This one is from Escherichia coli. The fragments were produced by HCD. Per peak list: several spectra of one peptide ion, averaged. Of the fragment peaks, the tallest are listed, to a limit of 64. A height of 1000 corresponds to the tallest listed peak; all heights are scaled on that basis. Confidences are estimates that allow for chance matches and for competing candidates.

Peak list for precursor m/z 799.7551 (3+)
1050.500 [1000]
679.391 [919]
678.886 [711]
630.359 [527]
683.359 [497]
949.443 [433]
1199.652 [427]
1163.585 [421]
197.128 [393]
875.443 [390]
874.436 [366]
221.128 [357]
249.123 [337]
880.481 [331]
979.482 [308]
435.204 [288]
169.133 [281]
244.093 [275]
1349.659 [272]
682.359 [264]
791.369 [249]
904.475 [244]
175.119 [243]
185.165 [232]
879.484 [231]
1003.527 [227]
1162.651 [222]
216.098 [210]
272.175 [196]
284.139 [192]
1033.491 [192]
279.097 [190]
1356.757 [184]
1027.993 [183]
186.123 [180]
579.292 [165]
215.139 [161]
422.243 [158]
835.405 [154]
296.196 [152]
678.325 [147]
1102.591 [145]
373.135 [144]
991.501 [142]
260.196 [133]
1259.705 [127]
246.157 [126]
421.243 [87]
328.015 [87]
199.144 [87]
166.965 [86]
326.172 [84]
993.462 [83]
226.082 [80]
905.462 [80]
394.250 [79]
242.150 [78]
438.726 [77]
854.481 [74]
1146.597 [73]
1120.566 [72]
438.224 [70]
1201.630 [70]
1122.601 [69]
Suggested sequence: SSGKPAIGVGAGN(deam)TPVVIDETADIK - very likely
PTMs: deamidation on N13 | Chemical formula: C103H173N27O38 | Monoisotopic mass: 2396.2435 Da | Explained intensity: 10% | Backbone bonds with an ion: 7 of 24 | Protein: Bifunctional aldehyde-alcohol dehydrogenase AdhE (adhE, P0A9Q7) | Residues: 204-228 | Organism: Escherichia coli | Residues whose order the peaks leave open: S1-G10, A11-T14, D19-D23, I24-K25
Fragment matches:
1050.500 [1000] ?
679.391 [919] ?
678.886 [711] ?
630.359 [527] ?
683.359 [497] ?
949.443 [433] ?
1199.652 [427] y11
1163.585 [421] ?
197.128 [393] ?
875.443 [390] ?
874.436 [366] ?
221.128 [357] ?
249.123 [337] ?
880.481 [331] ?
979.482 [308] ?
435.204 [288] ?
169.133 [281] ?
244.093 [275] ?
1349.659 [272] ?
682.359 [264] ?
791.369 [249] y7
904.475 [244] y8
175.119 [243] ?
185.165 [232] ?
879.484 [231] ?
1003.527 [227] y9
1162.651 [222] ?
216.098 [210] ?
272.175 [196] ?
284.139 [192] ?
1033.491 [192] ?
279.097 [190] ?
1356.757 [184] ?
1027.993 [183] ?
186.123 [180] ?
579.292 [165] ?
215.139 [161] ?
422.243 [158] ?
835.405 [154] ?
296.196 [152] ?
678.325 [147] ?
1102.591 [145] y10
373.135 [144] ?
991.501 [142] ?
260.196 [133] y2
1259.705 [127] ?
246.157 [126] ?
421.243 [87] ?
328.015 [87] ?
199.144 [87] ?
166.965 [86] ?
326.172 [84] ?
993.462 [83] ?
226.082 [80] ?
905.462 [80] ?
394.250 [79] ?
242.150 [78] ?
438.726 [77] ?
854.481 [74] b10
1146.597 [73] y24-H2O++
1120.566 [72] ?
438.224 [70] ?
1201.630 [70] ?
1122.601 [69] ?